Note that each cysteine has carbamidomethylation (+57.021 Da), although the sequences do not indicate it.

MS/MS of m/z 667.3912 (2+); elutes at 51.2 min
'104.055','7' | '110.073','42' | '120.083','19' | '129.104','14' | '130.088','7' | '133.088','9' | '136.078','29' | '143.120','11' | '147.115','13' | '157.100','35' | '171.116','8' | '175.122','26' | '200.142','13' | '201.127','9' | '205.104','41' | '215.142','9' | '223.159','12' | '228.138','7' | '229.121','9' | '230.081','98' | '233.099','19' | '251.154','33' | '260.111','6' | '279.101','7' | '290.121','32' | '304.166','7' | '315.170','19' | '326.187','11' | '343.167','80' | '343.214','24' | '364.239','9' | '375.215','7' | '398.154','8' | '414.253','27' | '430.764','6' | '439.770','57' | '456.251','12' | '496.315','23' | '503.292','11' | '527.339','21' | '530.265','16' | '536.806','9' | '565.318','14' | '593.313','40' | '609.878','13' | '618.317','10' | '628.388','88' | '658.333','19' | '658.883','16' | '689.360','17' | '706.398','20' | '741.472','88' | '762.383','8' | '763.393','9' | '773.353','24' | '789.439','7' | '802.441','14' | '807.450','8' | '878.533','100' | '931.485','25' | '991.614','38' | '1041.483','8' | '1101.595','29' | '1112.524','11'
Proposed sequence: DNILHLTIAPAR (confidence 99%)
PTMs: none
Formula: C59H100N18O17
Share of listed intensity explained: 65%
Observed mass: 1332.768 Da
Order taken from the database: P10-A11
Labelled peaks: {"y8": 878.533, "b2": 230.081, "y7": 741.472, "y6": 628.388, "b3": 343.167, "y8++": 439.770, "H immonium": 110.073, "b5": 593.313, "y9": 991.614, "internal-LH": 251.154, "y4": 414.253, "y1": 175.122, "y3": 343.214, "y9++": 496.315, "y5": 527.339, "b6": 706.398, "a3": 315.170, "precursor-NH3++": 658.883, "a5": 565.318, "y11++": 609.878, "internal-NI-CO": 200.142, "b4": 456.251, "internal-LH-CO": 223.159, "y3-NH3": 326.187, "internal-LT": 215.142, "internal-ILH": 364.239, "b7": 807.450, "internal-NI": 228.138, "b7-H2O": 789.439, "y8-H2O++": 430.764}

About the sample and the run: The sample: material: bacterial cells; medium: meat simulation medium; time: exponential growth phase. The proteins had been digested by trypsin. Measured on Q Exactive HF-X (HCD).